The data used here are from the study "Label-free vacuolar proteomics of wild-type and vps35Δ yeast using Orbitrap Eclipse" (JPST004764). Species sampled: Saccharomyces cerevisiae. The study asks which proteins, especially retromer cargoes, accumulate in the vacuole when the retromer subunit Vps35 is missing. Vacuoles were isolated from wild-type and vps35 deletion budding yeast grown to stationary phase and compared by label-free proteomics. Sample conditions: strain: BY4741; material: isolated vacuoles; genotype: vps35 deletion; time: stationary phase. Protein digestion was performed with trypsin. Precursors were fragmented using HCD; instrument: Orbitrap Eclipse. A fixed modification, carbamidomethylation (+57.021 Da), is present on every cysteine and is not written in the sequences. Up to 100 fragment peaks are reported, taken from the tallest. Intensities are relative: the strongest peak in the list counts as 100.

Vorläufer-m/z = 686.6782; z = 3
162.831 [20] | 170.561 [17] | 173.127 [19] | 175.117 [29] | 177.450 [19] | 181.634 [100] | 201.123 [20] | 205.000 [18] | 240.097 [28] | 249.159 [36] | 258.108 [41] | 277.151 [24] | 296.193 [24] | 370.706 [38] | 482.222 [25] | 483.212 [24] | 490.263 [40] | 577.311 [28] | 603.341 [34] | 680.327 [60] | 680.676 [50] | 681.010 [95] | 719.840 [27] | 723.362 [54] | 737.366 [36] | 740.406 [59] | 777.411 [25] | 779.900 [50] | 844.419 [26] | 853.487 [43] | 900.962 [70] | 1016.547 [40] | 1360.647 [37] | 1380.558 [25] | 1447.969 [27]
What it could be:
1. QELELYEHYLHIISDR - 0.99
Mods: none
Chemical formula: C93H140N24O29
Calculated monoisotopic mass: 2057.0218 Da
Error: -4.4 ppm
Explained intensity: 64%
Cleavages seen: 11 of 15
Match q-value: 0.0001
Protein: Polyphosphoinositide phosphatase (FIG4, P42837)
Location: 739-754
Observed mass: 2057.013 Da
Order not shown by the fragments: Q1-E2, Y6-E7, I13-D15
Fragment ions: IS-CO internal 173.127, y(1) 175.117, IS internal 201.123, b(2)-H2O 240.097, b(2) 258.108, y(6) 2+ 370.706, b(4)-H2O 482.222, b(4)-NH3 483.212, y(4) 490.263, y(9) 2+ 577.311, y(5) 603.341, parent-H2O 3+ 680.676, parent-NH3 3+ 681.010, b(11)-NH3 2+ 719.840, y(11) 2+ 723.362, y(6) 740.406, y(12) 2+ 779.900, y(13) 2+ 844.419, y(7) 853.487, y(14) 2+ 900.962, y(8) 1016.547